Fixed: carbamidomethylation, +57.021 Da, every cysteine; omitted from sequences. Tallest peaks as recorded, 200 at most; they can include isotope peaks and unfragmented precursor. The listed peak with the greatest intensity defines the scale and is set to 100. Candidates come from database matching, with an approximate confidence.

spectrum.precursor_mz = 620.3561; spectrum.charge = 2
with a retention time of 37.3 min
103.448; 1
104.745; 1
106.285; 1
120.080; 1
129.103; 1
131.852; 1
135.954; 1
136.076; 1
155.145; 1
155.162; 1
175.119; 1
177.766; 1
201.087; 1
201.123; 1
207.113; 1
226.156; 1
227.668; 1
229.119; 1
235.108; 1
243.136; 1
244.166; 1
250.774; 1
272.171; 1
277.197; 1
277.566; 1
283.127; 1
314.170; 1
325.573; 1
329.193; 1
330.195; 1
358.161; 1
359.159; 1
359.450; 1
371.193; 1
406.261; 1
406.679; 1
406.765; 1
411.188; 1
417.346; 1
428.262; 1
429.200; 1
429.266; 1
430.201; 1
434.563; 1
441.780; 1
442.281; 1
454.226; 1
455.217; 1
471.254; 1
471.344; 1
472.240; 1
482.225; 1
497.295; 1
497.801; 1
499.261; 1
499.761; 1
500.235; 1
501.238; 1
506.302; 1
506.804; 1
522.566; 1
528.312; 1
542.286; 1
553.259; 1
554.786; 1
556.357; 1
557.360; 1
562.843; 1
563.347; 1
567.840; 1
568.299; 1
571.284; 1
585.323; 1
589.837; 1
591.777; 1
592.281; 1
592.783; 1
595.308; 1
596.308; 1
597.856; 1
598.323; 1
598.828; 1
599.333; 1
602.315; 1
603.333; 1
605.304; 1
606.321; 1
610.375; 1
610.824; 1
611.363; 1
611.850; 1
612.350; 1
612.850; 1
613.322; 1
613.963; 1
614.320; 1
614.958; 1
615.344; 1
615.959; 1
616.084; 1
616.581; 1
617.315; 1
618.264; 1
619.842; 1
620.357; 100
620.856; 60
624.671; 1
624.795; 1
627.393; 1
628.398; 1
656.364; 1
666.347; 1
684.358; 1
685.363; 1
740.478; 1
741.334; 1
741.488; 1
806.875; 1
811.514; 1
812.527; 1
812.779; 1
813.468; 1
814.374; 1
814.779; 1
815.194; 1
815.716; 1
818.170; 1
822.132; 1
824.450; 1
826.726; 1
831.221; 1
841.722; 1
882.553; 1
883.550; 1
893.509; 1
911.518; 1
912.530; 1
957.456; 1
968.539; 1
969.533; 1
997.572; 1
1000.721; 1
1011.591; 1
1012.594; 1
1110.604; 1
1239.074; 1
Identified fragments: 175.119 (y1), 272.171 (y2), 329.193 (y3), 428.262 (y4), 556.357 (y5), 627.393 (y6), 740.478 (y7), 811.514 (y8), 406.261 (y8(2+)), 882.553 (y9), 441.780 (y9(2+)), 1011.591 (y10), 506.302 (y10(2+)), 562.843 (y11(2+)), 229.119 (b2), 358.161 (b3), 429.200 (b4), 500.235 (b5), 613.322 (b6), 684.358 (b7), 911.518 (b9), 968.539 (b10), 497.295 (y10-H2O(2+)), 411.188 (b4-H2O), 482.225 (b5-H2O), 595.308 (b6-H2O), 666.347 (b7-H2O), 893.509 (b9-H2O), 201.123 (a2), 472.240 (a5), 585.323 (a6), 656.364 (a7), 620.357 (prec(2+)), 201.087 (int(EA)), 243.136 (int(LE)), 314.170 (int(LEA)), 330.195 (y3 M+1), 406.765 (y8(2+) M+1), 429.266 (y4 M+1), 430.201 (b4 M+1), 442.281 (y9(2+) M+1), 497.801 (y10-H2O(2+) M+1), 501.238 (b5 M+1), 506.804 (y10(2+) M+1), 557.360 (y5 M+1), 563.347 (y11(2+) M+1), 596.308 (b6-H2O M+1), 614.320 (b6 M+1), 620.856 (prec(2+) M+1), 628.398 (y6 M+1), 685.363 (b7 M+1), 741.488 (y7 M+1), 883.550 (y9 M+1), 912.530 (b9 M+1), 1012.594 (y10 M+1)
First choice: DLEAALAKVGPR [99%]
Elemental formula: C54H94N16O17 | Intensity explained: 96% | Precursor neutral mass: 1238.698 Da

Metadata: Fragmentation: HCD. Source: synthetic peptides.